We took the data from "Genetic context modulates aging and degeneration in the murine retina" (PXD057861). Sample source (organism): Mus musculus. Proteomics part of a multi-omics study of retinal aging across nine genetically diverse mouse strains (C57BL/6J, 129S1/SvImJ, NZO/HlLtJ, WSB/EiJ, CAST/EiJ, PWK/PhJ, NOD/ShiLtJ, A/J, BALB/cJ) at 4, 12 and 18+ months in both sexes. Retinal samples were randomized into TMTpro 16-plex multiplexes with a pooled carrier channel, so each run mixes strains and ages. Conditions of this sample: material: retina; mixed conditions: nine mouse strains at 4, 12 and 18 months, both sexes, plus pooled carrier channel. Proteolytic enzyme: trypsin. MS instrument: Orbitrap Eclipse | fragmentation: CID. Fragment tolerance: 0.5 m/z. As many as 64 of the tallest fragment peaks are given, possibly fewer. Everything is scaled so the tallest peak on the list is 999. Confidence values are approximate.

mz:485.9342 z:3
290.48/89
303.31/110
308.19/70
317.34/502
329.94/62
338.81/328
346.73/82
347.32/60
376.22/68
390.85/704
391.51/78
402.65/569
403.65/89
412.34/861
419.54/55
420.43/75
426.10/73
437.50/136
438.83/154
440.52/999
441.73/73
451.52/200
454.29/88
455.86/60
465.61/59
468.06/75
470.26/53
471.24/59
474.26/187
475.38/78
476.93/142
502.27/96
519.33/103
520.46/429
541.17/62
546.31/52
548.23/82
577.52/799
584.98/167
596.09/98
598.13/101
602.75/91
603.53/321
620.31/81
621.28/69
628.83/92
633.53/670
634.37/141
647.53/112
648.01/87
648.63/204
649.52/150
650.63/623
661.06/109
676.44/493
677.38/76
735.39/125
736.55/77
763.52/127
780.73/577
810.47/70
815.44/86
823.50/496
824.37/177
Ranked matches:
  [+304.2071]-NTLFVSNNSR (confidence 0.99)
Modifications: a TMTpro tag on the N-terminus | Formula: C56[13C]7H103N17[15N]2O20 | Calculated mass: 1454.7802 Da | Precursor mass error: +0.4 ppm | Bond coverage: 7 of 9 | Protein match: Chronophin (Pdxp, P60487) | Species: Mus musculus | Observed mass: 1454.781 Da
Matched peaks:
290.48/89 <n/a>
303.31/110 <n/a>
308.19/70 <n/a>
317.34/502 <n/a>
329.94/62 <n/a>
338.81/328 <y6^2>
346.73/82 <n/a>
347.32/60 <n/a>
376.22/68 <y3>
390.85/704 <n/a>
391.51/78 <n/a>
402.65/569 <n/a>
403.65/89 <n/a>
412.34/861 <y7^2>
419.54/55 <n/a>
420.43/75 <n/a>
426.10/73 <n/a>
437.50/136 <n/a>
438.83/154 <n/a>
440.52/999 <b5^2>
441.73/73 <n/a>
451.52/200 <n/a>
454.29/88 <n/a>
455.86/60 <n/a>
465.61/59 <n/a>
468.06/75 <n/a>
470.26/53 <n/a>
471.24/59 <n/a>
474.26/187 <n/a>
475.38/78 <n/a>
476.93/142 <n/a>
502.27/96 <n/a>
519.33/103 <y9^2>
520.46/429 <b2>
541.17/62 <b7^2>
546.31/52 <n/a>
548.23/82 <n/a>
577.52/799 <y5>
584.98/167 <n/a>
596.09/98 <n/a>
598.13/101 <b8^2>
602.75/91 <n/a>
603.53/321 <n/a>
620.31/81 <n/a>
621.28/69 <n/a>
628.83/92 <n/a>
633.53/670 <b3>
634.37/141 <b3+i>
647.53/112 <n/a>
648.01/87 <n/a>
648.63/204 <n/a>
649.52/150 <n/a>
650.63/623 <n/a>
661.06/109 <n/a>
676.44/493 <y6>
677.38/76 <y6+i>
735.39/125 <n/a>
736.55/77 <n/a>
763.52/127 <b4-NH3>
780.73/577 <b4>
810.47/70 <n/a>
815.44/86 <n/a>
823.50/496 <y7>
824.37/177 <y7+i>